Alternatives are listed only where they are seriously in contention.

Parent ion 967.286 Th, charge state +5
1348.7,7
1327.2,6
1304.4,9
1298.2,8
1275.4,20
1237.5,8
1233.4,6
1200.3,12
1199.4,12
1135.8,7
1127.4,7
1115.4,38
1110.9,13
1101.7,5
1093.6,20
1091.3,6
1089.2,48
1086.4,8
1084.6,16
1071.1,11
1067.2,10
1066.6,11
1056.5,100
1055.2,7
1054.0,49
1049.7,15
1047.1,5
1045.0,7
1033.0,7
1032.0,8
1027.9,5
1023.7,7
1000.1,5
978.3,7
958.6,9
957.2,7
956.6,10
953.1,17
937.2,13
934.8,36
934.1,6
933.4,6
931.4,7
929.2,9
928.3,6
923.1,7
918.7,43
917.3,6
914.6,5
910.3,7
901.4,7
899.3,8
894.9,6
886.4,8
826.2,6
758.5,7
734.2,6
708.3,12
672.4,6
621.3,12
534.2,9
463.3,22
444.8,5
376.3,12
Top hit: [TMT6plex]-SGSALLQSQSS[Phospho]TEDPK[TMT6plex]DEPAELK[TMT6plex]PDSEDLSSQSSASK[TMT6plex]
Confidence in the match: unlikely, 25%
Runners-up: [TMT6plex]-SGSALLQSQS[Phospho]STEDPK[TMT6plex]DEPAELK[TMT6plex]PDSEDLSSQSSASK[TMT6plex] [unlikely, 20%]; [TMT6plex]-SGSALLQSQSSTEDPK[TMT6plex]DEPAELK[TMT6plex]PDSEDLS[Phospho]SQSSASK[TMT6plex] [unlikely, 15%]; [TMT6plex]-SGSALLQSQSST[Phospho]EDPK[TMT6plex]DEPAELK[TMT6plex]PDSEDLSSQSSASK[TMT6plex] [unlikely, 10%]
The fragments leave the site open.
Neutral mass: 4831.394 Da
Ion assignments (top candidate): 376.3 [y1+]; 463.3 [y2+]; 534.2 [y3+]; 621.3 [y4+]; 708.3 [y5+]; 758.5 [b6+]; 886.4 [b7+]; 956.6 [b8-NH3+]; 1056.5 [b23+++]; 1084.6 [b9-NH3+]; 1086.4 [b17-H3PO4++]; 1101.7 [b9+]; 1348.7 [b21++]

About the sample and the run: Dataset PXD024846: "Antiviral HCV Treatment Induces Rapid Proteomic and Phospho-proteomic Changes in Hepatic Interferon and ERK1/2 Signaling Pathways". The origin of the sample is Homo sapiens. Sample details: material: liver biopsy; clinical group: chronic hepatitis C virus infection; treatment: before and after direct-acting antiviral therapy mixed in TMT plex. Mass spectrometer: Orbitrap Fusion. The fragment scans are low resolution (about ±0.5 m/z).